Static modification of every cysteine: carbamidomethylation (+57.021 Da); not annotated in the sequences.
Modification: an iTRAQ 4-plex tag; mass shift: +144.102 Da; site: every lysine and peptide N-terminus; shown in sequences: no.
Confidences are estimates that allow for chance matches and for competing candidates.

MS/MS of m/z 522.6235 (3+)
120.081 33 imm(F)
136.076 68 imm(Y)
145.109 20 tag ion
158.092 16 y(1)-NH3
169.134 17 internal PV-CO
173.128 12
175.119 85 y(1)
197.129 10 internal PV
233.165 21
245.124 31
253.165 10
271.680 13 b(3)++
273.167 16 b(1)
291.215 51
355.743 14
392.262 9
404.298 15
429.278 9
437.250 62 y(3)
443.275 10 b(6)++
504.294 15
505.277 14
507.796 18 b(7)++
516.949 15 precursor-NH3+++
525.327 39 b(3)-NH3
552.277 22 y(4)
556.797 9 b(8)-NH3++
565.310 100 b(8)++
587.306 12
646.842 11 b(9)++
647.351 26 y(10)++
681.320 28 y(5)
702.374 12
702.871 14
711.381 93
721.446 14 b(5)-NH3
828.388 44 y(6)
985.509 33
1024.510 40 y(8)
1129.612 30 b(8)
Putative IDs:
- QLRPVFEDYVR (near certain, 99%)
Modified residues: only the fixed ones | Matched intensity: 67% | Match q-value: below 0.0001

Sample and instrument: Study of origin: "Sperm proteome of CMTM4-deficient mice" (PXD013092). The sample comes from Mus musculus. Experimental condition: material: sperm; itraq mix: Cmtm4 knockout and wild type. The digestion used trypsin. The spectra were recorded on Q Exactive.